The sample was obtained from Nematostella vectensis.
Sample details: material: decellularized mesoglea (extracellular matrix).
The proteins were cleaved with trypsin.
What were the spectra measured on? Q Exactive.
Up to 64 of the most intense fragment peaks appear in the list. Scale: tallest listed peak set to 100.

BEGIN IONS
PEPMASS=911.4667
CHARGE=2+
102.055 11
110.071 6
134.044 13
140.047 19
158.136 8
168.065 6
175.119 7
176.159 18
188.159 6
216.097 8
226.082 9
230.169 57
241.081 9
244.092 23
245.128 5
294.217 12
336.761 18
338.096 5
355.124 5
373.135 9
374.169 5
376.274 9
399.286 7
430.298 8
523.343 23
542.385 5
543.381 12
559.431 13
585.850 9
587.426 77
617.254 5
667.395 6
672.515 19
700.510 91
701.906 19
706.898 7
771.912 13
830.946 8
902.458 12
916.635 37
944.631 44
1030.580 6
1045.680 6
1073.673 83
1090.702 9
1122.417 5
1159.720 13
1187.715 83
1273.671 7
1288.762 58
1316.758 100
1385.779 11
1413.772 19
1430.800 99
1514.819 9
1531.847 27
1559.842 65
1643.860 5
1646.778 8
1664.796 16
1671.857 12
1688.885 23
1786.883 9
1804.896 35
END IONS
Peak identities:
imm. E: 102.06
y1: 134.04
int EN-CO: 216.10
int EN-H2O: 226.08
intact tag: 230.17
int EN: 244.09
int PF: 245.13
int ENE-H2O: 355.12
int ENE: 373.14
int PFE: 374.17
a1: 559.43
b6-NH3^2: 585.85
b1: 587.43
int PFENE: 617.25
a2: 672.52
b2: 700.51
b8-H2O^2: 706.90
b9-NH3^2: 771.91
p-H2O^2: 902.46
a4: 916.64
b4: 944.63
a5: 1045.68
b5: 1073.67
y9: 1122.42
a6: 1159.72
b6: 1187.72
a7: 1288.76
b7: 1316.76
b8-NH3: 1413.77
b8: 1430.80
a9: 1531.85
b9: 1559.84
b10-NH3: 1671.86
b10: 1688.89
ID: [+229.1629]-K[+229.1629]LPFENENEED
ID confidence: 99%
Alternatives: n/a
PTMs: a TMT 6/10/11-plex tag on the N-terminus and a TMT 6/10/11-plex tag on K1 | Bonds covered: 9 of 10 | Protein's organism: Nematostella vectensis | Residues whose order the peaks leave open: P3-F4